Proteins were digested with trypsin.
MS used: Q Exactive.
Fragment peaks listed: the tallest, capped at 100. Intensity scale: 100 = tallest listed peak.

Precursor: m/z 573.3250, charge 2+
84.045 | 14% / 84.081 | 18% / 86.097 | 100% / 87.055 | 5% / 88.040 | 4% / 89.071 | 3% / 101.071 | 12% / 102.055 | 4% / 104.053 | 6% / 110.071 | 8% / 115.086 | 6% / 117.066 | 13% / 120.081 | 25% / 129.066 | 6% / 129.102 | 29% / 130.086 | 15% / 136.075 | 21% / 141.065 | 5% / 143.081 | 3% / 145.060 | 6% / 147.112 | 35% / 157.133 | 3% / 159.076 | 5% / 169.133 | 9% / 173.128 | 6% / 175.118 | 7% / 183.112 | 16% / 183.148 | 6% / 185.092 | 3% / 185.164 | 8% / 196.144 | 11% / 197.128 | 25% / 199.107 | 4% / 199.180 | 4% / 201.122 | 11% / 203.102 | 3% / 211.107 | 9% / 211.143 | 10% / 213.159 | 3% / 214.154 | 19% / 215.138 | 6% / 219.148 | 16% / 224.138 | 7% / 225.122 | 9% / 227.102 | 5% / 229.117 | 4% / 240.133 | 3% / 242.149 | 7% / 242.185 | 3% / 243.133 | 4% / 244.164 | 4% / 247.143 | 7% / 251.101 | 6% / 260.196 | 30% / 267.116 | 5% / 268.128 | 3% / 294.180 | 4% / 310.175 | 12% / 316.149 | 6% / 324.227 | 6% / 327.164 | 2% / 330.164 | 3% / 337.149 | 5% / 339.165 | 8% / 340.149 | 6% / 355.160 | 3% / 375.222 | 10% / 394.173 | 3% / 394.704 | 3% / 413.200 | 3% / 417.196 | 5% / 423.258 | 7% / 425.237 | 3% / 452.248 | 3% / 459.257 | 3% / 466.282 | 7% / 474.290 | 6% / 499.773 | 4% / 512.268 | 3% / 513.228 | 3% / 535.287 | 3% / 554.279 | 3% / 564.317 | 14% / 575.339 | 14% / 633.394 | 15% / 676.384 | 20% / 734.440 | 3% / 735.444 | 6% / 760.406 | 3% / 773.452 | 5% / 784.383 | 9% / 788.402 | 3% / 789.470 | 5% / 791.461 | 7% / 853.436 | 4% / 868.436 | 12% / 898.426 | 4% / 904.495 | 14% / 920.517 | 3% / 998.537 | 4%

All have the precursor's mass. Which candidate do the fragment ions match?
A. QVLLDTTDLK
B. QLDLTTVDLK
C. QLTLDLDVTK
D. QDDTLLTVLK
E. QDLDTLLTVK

Candidate B. The counts of b and y ions that match are 3 for A, 9 for B, 4 for C, 2 for D and 2 for E.

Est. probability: 99%
Annotation:
mz,ion
147.112,y1
260.196,y2
375.222,y3
474.290,y4
575.339,y5
676.384,y6
789.470,y7
904.495,y8
242.149,b2
129.102,y1-H2O
130.086,y1-NH3
242.185,y2-H2O
224.138,b2-H2O
225.122,b2-NH3
339.165,b3-H2O
340.149,b3-NH3
452.248,b4-H2O
554.279,b5-NH3
868.436,b8-H2O
101.071,a1
214.154,a2
564.317,prec-H2O++
316.149,int. TVD
330.164,int. DLT
417.196,int. TTVD
84.045,imm(Q-NH3)
84.081,imm(K-NH3)
86.097,imm(L/I)
88.040,imm(D)